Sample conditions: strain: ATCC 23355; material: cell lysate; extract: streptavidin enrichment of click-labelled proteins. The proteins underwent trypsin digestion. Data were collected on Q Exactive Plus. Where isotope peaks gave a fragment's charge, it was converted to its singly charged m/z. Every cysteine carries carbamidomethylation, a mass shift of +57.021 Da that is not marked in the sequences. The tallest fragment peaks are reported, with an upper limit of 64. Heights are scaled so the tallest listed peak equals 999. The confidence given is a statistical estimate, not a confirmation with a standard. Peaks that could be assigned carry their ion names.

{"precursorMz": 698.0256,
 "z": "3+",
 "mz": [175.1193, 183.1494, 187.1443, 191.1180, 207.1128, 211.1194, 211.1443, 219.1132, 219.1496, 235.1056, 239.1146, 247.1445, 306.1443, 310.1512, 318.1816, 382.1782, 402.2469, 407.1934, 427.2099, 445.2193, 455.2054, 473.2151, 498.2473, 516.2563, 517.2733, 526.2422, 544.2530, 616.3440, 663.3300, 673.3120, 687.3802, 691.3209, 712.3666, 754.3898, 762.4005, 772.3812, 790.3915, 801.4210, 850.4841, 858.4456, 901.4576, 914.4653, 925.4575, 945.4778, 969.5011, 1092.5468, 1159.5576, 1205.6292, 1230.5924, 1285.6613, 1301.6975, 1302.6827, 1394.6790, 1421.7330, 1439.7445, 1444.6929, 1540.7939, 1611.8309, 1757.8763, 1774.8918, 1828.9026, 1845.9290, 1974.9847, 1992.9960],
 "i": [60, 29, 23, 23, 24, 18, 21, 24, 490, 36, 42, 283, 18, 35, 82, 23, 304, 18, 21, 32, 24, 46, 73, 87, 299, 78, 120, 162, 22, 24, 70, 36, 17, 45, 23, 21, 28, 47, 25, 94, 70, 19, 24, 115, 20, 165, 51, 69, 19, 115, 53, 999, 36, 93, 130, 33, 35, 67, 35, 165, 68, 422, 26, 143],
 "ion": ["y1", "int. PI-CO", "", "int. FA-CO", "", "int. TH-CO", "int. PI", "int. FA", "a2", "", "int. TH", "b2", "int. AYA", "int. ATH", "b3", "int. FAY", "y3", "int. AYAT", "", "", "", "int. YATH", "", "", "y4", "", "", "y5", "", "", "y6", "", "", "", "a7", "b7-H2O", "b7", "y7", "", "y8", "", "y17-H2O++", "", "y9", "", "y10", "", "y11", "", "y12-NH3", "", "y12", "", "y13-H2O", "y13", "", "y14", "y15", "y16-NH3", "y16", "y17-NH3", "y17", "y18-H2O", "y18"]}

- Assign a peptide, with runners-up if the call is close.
  * VFAYATHPIFSGNAVN[Deamidated]NLR (prob. 0.98)

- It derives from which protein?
  Ribose-phosphate pyrophosphokinase (prs, A0A0P8J226), residues 244 to 262.

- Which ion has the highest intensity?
  m/z 1302.6827 is due to y12, that is, the last 12 residues (PIFSGNAVNNLR), charge 1+.

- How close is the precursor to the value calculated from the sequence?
  From the calculated m/z, 698.0252, an error of +0.6 ppm follows.